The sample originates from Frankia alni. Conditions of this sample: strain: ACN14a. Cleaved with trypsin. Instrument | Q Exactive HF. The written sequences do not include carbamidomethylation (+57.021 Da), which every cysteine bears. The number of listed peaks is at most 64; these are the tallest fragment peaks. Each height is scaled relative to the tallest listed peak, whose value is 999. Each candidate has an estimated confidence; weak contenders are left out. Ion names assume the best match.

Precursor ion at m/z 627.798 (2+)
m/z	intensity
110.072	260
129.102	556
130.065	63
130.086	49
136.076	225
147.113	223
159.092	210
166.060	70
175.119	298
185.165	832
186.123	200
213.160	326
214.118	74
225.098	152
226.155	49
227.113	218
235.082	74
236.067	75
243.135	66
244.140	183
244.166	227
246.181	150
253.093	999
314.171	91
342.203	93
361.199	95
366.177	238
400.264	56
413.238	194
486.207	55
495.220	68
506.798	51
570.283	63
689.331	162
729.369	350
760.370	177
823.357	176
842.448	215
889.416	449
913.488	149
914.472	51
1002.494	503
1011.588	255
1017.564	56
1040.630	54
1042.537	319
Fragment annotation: 175.119 is y1 | 361.199 is y2 | 689.331 is y5 | 760.370 is y6 | 889.416 is y7 | 1002.494 is y8 | 570.283 is y9^2 | 253.093 is b2 | 366.177 is b3 | 495.220 is b4 | 235.082 is b2-H2O | 225.098 is a2 | 314.171 is int. LEA | 110.072 is Imm-H | 159.092 is Imm-W
Peptide matches:
1. DHLEAAQEWR, 99%
Matched intensity: 40%; Cleavages seen: 7 of 9; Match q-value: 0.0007; Organism: Frankia alni; Observed mass: 1253.581 Da; Residues the ladder does not order: A6-E8